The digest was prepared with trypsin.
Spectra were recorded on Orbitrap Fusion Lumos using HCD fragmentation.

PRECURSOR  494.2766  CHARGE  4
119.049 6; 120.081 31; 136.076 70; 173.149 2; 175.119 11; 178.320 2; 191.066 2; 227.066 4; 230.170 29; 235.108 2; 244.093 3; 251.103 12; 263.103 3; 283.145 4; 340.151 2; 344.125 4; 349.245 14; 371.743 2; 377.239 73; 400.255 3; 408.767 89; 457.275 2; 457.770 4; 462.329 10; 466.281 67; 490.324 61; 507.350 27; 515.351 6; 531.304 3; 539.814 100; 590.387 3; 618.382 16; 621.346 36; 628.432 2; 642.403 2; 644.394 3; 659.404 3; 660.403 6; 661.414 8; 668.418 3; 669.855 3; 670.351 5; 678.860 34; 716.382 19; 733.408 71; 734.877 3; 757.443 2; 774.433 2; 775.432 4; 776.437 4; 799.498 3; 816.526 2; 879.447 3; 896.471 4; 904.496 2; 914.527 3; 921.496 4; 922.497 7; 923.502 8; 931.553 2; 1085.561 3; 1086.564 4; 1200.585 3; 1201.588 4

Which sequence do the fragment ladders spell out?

With m/z 494.2766 and charge 4+, the precursor has a neutral mass of 1973.077 Da.

y ions: C-terminus first, starting mass water plus a proton (19.018):
y1 175.119: +156.101 = R
y? 816.526: +641.407 = a gap that this step does not resolve
y? 931.553: +115.027 = D
MH+ exceeds the last y ion by 1042.53, corresponding to a gap that this step does not resolve

b ions: N-terminus first, starting mass one proton (1.007):
b1 377.239: +376.232 = F with the terminal +229.16
b2 490.324: +113.085 = L/I
b3 618.382: +128.058 = Q
b4 733.408: +115.026 = D
b5 896.471: +163.063 = Y

Across the two ladders, b 896.471 to the complement of y 931.553: 147.07 = F

Result: (tmt)-FLQDYFD[641.407 Da]R, incomplete where a mass is shown. L = Leu or Ile.

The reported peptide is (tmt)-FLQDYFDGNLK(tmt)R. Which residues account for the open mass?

GNLK(tmt) weighs 641.406, for the gap of 641.407.
Its calculated mass is 1973.078 Da, and the precursor gives 1973.077.

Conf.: near certain, 99%
Interpreted peaks:
120.081  immonium F
136.076  immonium Y
175.119  y1
230.170  whole tag
235.108  int. FD-28
244.093  int. QD
263.103  int. FD
349.245  a1
371.743  y4-17^2+
377.239  b1
400.255  y5-17^2+
408.767  y5^2+
457.275  y6-18^2+
457.770  y6-17^2+
462.329  a2
466.281  y6^2+
490.324  b2
515.351  y2-17
531.304  y7-17^2+
539.814  y7^2+
590.387  a3
618.382  b3
621.346  y8^2+
628.432  y3-17
669.855  y9-18^2+
670.351  y9-17^2+
678.860  y9^2+
716.382  b4-17
733.408  b4
799.498  y5-17
816.526  y5
879.447  b5-17
896.471  b5
914.527  y6-17
931.553  y6